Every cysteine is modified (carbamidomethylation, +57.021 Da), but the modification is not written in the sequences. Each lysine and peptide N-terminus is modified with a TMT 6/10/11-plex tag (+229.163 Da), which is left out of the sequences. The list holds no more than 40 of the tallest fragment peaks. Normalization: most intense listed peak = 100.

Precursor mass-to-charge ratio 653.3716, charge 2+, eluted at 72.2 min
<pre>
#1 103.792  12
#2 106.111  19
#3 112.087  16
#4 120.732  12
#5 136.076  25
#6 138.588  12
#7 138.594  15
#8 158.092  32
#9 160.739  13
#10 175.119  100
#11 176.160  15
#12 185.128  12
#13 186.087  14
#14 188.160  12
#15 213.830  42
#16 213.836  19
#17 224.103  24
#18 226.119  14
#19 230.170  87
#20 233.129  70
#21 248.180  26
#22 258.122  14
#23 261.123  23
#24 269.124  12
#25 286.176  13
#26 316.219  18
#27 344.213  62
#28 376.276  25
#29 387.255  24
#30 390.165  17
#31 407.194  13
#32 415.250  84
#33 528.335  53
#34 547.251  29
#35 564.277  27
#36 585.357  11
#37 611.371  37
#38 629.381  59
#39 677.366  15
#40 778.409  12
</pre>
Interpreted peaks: [(175.12, "y1 +R"), (564.28, "y4 +PYE"), (677.37, "y5 +L"), (778.41, "y6 +T"), (344.21, "b1 +N"), (415.25, "b2 +A"), (528.34, "b3 +L"), (629.38, "b4 +T"), (158.09, "y1-NH3"), (547.25, "y4-NH3"), (611.37, "b4-H2O"), (316.22, "a1"), (387.26, "a2"), (185.13, "internal-AL"), (233.13, "internal-PY-CO"), (261.12, "internal-PY"), (286.18, "internal-ALT"), (390.17, "internal-PYE"), (112.09, "Imm-R-NH3"), (136.08, "Imm-Y"), (230.17, "cleaved tag")]
Suggested sequence: NALTLPYER
Confidence: 99%
Modifications: only the fixed ones | Protein: Elongator complex protein 5 (Elp5, Q24050) | Organism: Drosophila melanogaster | Residues whose order the peaks leave open: P6-E8

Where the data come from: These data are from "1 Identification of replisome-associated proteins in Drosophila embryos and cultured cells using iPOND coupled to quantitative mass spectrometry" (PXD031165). The sample was obtained from Drosophila melanogaster. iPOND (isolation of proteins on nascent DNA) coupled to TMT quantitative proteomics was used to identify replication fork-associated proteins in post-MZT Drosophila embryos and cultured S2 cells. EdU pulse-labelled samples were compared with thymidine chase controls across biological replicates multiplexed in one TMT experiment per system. Recorded for this sample: material: whole embryos; time: 3-5 h after egg laying (post-MZT); extract: iPOND streptavidin pull-down of EdU-labelled nascent chromatin; multiplexed conditions: EdU pulse and thymidine chase replicates. The protease here was trypsin. Ions fragmented via HCD.